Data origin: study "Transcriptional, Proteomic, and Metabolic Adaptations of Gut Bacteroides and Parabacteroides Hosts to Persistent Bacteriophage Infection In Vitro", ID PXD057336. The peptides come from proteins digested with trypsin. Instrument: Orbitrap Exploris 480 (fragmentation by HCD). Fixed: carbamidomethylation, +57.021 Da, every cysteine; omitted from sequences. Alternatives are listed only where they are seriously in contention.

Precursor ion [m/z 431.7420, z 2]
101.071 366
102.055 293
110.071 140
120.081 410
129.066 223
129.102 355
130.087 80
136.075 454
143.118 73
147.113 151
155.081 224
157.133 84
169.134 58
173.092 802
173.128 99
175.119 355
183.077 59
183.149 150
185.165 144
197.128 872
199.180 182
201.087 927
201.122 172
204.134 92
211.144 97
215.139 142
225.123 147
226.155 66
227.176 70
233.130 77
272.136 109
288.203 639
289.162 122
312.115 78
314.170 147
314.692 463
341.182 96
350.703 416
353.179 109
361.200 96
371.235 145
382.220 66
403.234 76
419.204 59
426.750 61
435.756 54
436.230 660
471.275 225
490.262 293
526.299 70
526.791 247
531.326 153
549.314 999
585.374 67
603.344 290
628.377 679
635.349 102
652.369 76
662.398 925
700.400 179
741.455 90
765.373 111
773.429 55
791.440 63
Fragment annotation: 102.055: imm. E | 120.081: imm. F | 173.092: a2 | 175.119: y1 | 183.077: b2-H2O | 201.087: b2 | 272.136: y2-NH3 | 289.162: y2 | 314.170: b3 | 419.204: y3-NH3 | 436.230: y3 | 549.314: y4 | 662.398: y5 | 773.429: y6-H2O | 791.440: y6
Possible peptides: {"AEILFNR": "confident, 99%"}
Modified residues: none | Calculated monoisotopic mass: 861.4709 Da | Explained intensity: 39% | Backbone bonds with an ion: 6 of 6 | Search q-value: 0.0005 | Precursor neutral mass: 861.469 Da | Order not shown by the fragments: none